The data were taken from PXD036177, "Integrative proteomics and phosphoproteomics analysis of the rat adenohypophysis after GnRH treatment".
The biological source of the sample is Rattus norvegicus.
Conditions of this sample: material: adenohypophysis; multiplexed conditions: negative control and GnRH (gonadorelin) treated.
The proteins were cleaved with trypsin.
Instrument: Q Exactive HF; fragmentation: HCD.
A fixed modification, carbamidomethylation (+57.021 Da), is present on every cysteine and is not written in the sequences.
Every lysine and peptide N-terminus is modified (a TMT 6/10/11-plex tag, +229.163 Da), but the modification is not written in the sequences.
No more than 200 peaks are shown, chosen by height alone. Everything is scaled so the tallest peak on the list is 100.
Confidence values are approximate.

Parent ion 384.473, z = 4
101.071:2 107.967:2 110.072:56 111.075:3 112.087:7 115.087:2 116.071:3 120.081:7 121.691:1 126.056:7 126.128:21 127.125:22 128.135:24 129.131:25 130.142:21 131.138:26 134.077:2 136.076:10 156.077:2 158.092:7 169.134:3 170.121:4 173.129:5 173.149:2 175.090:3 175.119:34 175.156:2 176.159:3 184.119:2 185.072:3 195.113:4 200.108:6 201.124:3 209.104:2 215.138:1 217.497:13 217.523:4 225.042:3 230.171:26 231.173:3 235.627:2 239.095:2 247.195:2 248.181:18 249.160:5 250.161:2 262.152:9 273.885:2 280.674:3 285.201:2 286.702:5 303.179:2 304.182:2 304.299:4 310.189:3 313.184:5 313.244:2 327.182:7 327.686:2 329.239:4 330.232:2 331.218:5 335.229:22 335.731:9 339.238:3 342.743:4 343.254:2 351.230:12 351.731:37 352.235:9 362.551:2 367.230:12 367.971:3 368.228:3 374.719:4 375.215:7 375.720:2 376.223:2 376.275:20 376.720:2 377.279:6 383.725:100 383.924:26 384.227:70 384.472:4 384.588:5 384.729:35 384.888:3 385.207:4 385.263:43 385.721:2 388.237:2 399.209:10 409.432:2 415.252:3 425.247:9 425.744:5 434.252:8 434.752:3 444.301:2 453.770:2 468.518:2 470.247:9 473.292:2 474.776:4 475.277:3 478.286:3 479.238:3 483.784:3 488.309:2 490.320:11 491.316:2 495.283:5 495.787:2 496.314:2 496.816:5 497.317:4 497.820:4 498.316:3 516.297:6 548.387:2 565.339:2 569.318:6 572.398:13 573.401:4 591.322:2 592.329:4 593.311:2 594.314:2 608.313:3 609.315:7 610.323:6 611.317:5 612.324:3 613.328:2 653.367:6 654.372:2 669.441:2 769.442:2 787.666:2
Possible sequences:
* QGTHITVVAHSR, 0.99
Modifications: only the fixed ones | Chemical formula: C63[13C]4H112N21[15N]O19 | Cleavages seen: 10 of 11 | Protein: Pyruvate dehydrogenase E1 component subunit beta, mitochondrial (Pdhb, P49432) | Location: 233-244 | Species: Rattus norvegicus | Observed mass: 1533.863 Da
Labelled peaks: immonium H at 110.072 | y1 at 175.119 | tag ion at 230.171 | tag reporter at 131.138 | tag reporter at 129.131 | tag reporter at 128.135 | tag reporter at 127.125 | tag reporter at 126.128 | tag reporter at 130.142 | y3 at 399.209 | y2 at 262.152 | b10^3 at 425.247 | y4 at 470.247 | b6^2 at 434.252 | immonium R-NH3 at 112.087 | b4^2 at 327.182 | y1-NH3 at 158.092 | b5-NH3^2 at 375.215 | b3 at 516.297 | y5 at 569.318 | b4 at 653.367 | y3^2 at 200.108 | b5-H2O^2 at 374.719 | b7-H2O^2 at 474.776 | prec^4 at 384.472 | b6^2+i at 434.752 | b7^2 at 483.784 | b7-H2O^2+i at 475.277 | immonium H+i at 111.075 | b2 at 415.252 | tag ion+i at 231.173 | y4^2 at 235.627 | b5-NH3^2+i at 375.720 | b4^2+i at 327.686 | immonium Q at 101.071 | a3 at 488.309 | y7 at 769.442 | a1 at 330.232 | b4+i at 654.372